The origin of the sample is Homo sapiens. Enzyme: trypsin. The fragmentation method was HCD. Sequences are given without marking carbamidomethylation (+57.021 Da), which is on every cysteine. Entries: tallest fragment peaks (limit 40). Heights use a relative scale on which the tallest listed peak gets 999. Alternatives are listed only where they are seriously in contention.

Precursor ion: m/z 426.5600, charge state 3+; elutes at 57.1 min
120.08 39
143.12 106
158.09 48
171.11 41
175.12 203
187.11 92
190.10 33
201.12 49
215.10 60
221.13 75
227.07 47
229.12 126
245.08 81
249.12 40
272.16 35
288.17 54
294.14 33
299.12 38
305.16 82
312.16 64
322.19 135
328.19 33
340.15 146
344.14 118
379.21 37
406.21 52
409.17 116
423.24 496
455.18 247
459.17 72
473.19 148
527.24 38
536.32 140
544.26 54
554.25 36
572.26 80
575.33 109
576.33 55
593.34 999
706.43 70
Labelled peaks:
y1+ +R: 175.12
y2+ +F: 322.19
y3+ +T: 423.24
y4+ +L: 536.32
y5+ +G: 593.34
y6+ +L: 706.43
b2+ +ED: 245.08
b4+ +LD: 473.19
b5+ +V: 572.26
y1-NH3+: 158.09
y2-NH3+: 305.16
y3-NH3+: 406.21
y5-H2O+: 575.33
y5-H2O++: 288.17
b2-H2O+: 227.07
b3-H2O+: 340.15
b4-H2O+: 455.18
b5-H2O+: 554.25
a5+: 544.26
int LG-CO: 143.12
int LG: 171.11
int DV-CO: 187.11
int DL-CO: 201.12
int DV: 215.10
int TF-CO: 221.13
int DL: 229.12
int TF: 249.12
int GLT: 272.16
int LDV: 328.19
int DLD: 344.14
Imm-F: 120.08
Call: EDLDVLGLTFR
Estimated confidence: 65%
Close rivals: EDIDVIGLTFR (25%)
Leucine and isoleucine cannot be told apart here.